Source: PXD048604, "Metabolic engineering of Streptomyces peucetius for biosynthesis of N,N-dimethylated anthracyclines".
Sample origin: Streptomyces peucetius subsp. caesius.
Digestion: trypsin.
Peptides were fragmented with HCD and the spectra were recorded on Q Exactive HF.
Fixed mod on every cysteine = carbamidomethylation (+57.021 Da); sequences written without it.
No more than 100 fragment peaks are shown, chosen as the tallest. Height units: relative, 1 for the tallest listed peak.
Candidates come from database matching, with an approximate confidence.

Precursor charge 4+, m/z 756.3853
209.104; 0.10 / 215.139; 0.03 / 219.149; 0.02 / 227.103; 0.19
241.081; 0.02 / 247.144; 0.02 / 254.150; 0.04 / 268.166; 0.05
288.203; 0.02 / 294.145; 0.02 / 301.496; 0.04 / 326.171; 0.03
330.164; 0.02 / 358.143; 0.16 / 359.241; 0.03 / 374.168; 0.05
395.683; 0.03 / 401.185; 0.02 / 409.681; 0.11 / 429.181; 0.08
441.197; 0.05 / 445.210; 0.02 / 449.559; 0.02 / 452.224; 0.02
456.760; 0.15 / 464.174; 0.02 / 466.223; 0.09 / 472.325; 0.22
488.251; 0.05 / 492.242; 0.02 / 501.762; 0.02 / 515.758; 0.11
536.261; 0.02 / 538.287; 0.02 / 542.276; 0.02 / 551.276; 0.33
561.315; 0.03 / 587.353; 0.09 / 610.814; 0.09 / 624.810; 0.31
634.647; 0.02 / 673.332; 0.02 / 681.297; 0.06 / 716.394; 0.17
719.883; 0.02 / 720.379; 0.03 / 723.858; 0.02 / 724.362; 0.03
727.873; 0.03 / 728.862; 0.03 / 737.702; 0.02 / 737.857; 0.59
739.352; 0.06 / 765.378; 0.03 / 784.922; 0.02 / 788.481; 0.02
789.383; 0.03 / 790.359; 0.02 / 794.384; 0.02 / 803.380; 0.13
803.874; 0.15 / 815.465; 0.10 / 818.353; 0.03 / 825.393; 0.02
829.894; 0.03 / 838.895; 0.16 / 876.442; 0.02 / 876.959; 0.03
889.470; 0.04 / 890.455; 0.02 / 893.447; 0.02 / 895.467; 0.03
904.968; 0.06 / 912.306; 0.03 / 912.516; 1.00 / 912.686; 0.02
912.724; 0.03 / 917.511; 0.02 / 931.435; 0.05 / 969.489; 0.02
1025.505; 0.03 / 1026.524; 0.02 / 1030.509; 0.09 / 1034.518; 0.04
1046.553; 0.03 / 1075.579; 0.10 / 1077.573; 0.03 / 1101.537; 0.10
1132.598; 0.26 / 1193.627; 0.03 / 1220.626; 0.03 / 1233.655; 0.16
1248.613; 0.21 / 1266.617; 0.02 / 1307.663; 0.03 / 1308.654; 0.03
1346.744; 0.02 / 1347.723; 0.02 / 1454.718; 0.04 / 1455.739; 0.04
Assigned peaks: int. AH at 209.10, int. LT at 215.14, int. PE at 227.10, y2 at 288.20, int. PVE at 326.17, int. PEM at 358.14, y3 at 359.24, b8++ at 409.68, int. PEMA at 429.18, int. PVED at 441.20, int. AFPE at 445.21, y8++ at 456.76, b9++ at 466.22, y4 at 472.33, b14+++ at 492.24, b10++ at 515.76, y9++ at 538.29, b11-H2O++ at 542.28, b11++ at 551.28, y5 at 587.35, b12++ at 624.81, b13++ at 673.33, b7 at 681.30, y6 at 716.39, b14++ at 737.86, a8 at 790.36, b15++ at 803.38, b15++ iso1 at 803.87, y7 at 815.47, b8 at 818.35, b16-H2O++ at 829.89, b16++ at 838.90, y8 at 912.52, b9 at 931.44, b10 at 1030.51, y19++ at 1046.55, y9 at 1075.58, b11 at 1101.54, y10 at 1132.60, a12 at 1220.63, y11 at 1233.66, b12 at 1248.61, y12 at 1346.74
Candidates, best first:
1. HSAEQGAHLVAFPEMALTGYPVEDLALR - 99%
Modifications: none | Mass error: +3.4 ppm | Intensity explained: 77% | Backbone bonds with an ion: 20 of 27 | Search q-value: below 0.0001 | Measured neutral mass: 3021.512 Da | Order not fixed by the main ion series: H1-A7, L27-R28